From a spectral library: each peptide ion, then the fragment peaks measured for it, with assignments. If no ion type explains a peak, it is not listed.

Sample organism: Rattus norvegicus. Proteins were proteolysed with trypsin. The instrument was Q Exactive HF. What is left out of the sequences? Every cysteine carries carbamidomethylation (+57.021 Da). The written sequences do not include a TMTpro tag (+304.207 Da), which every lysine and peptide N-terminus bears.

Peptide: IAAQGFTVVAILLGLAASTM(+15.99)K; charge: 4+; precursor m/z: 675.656
(120.08 100%) "F immonium"
(305.21 42%) "cleaved tag"
(418.30 19%) "b1"
(451.32 99%) "y1"
(489.34 20%) "b2"
(560.37 19%) "b3"
(598.35 16%) "y2"
(688.43 21%) "b4"
(722.44 11%) "y4-64"
(745.45 39%) "b5"
(786.43 18%) "y4"
(857.47 22%) "y5"
(928.51 14%) "y6"
(975.56 55%) "b7-18"
(993.57 30%) "b7"
(1074.63 48%) "b8-18"
(1191.71 20%) "b9"
Conf.: high, 99%

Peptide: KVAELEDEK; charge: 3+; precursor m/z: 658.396
(305.21 11%) "cleaved tag"
(451.32 15%) "y1"
(575.38 13%) "b5^2+"
(580.36 17%) "y2"
(695.39 13%) "y3"
(737.52 12%) "b1"
(808.59 4%) "a2"
(824.43 13%) "y4"
(836.58 11%) "b2"
(907.62 6%) "b3"
(937.52 12%) "y5"
(1008.67 5%) "a4"
(1036.66 23%) "b4"
(1066.56 8%) "y6"
(1137.60 13%) "y7"
(1278.79 11%) "b6"
(1393.82 24%) "b7"
(1522.86 8%) "b8"
(1973.17 100%) "parent"
Conf.: high, 99%

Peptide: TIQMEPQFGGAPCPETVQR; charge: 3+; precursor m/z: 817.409
(120.08 10%) "F immonium"
(175.12 6%) "y1"
(198.12 6%) "int. PQ-28"
(226.12 30%) "int. PQ"
(230.10 7%) "int. PC-28"
(258.09 12%) "int. PC"
(261.09 3%) "int. ME"
(262.12 5%) "int. FGG"
(303.18 4%) "y2"
(305.21 2%) "cleaved tag"
(333.16 2%) "int. QFG"
(373.19 5%) "int. PQF"
(402.25 3%) "y3"
(406.26 12%) "b1"
(430.21 3%) "int. PQFG"
(484.19 2%) "int. PCPE"
(487.23 2%) "int. PQFGG"
(491.35 2%) "a2"
(501.33 3%) "b2-18"
(503.29 8%) "y4"
(519.35 18%) "b2"
(558.27 3%) "int. PQFGGA"
(619.41 4%) "a3"
(632.34 2%) "y5"
(647.40 55%) "b3"
(712.36 4%) "y6-17"
(729.39 43%) "y6"
(750.45 5%) "a4"
(778.44 33%) "b4"
(879.49 13%) "a5"
(889.42 9%) "y7"
(907.49 93%) "b5"
(969.45 5%) "y8-17"
(986.47 100%) "y8"
(1057.51 7%) "y9"
(1104.60 2%) "a7"
(1114.53 14%) "y10"
(1132.60 8%) "b7"
(1171.55 36%) "y11"
(1279.67 3%) "b8"
(1318.62 26%) "y12"
(1428.67 2%) "y13-18"
(1429.65 3%) "y13-17"
(1446.68 3%) "y13"
(1526.71 2%) "y14-17"
(1543.73 11%) "y14"
Conf.: high, 99%